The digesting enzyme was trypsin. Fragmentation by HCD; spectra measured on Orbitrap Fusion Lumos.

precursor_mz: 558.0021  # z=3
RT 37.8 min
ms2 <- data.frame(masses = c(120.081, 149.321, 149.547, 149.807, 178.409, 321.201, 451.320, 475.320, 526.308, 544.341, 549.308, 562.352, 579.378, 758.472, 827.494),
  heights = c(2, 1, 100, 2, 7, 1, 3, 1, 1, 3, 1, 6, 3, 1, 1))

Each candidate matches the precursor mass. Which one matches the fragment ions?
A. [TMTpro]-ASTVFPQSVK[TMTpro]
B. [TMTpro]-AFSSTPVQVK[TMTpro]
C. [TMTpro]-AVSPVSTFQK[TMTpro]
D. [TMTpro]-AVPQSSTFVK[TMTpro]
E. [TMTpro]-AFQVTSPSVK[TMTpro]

(C)
Looking at matched b and y ions, we get 1 for A, 1 for B, 6 for C, 2 for D and 1 for E.

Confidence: 90%
Matched peaks:
451.320,y1+
579.378,y2+
827.494,y4+
475.320,b2+
562.352,b3+
758.472,b5+
544.341,b3-H2O+
120.081,imm. F